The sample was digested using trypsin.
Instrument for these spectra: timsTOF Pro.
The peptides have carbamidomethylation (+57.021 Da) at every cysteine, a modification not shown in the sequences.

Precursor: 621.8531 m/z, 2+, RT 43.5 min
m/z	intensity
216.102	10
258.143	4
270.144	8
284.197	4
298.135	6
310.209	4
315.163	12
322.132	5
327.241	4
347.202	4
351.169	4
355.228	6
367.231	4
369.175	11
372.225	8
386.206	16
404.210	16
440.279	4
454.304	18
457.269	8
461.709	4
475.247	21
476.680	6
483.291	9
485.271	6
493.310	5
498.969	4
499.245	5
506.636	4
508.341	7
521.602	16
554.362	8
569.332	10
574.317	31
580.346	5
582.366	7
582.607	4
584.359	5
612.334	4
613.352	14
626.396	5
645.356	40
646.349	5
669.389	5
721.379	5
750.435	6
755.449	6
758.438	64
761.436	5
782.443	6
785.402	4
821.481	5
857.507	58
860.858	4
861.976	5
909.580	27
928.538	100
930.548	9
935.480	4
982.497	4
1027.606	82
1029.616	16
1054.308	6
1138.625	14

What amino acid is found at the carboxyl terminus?
It is lysine (K).

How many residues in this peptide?
13 amino acid residues.

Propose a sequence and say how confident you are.
SQVAVLAVAGAEK (almost certain, 99%)

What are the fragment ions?
216.102 b2 | 258.143 y2-H2O | 284.197 int AVL | 298.135 b3-NH3 | 315.163 b3 | 369.175 b4-NH3 | 386.206 b4 | 404.210 y4 | 475.247 y5 | 485.271 b5 | 569.332 y12-H2O^2+ | 574.317 y6 | 580.346 b6-H2O | 613.352 precursor-NH3^2+ | 645.356 y7 | 669.389 b7 | 758.438 y8 | 821.481 b9-H2O | 857.507 y9 | 928.538 y10 | 1027.606 y11 | 1138.625 y12-NH3

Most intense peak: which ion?
m/z 928.538: y10, the last 10 residues (AVLAVAGAEK), charge 1+.

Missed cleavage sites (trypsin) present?
No site was missed.

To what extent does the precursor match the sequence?
We calculate m/z 621.8563, so the error is -5.1 ppm.

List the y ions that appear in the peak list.
y4, y5, y6, y7, y8, y9, y10 and y11.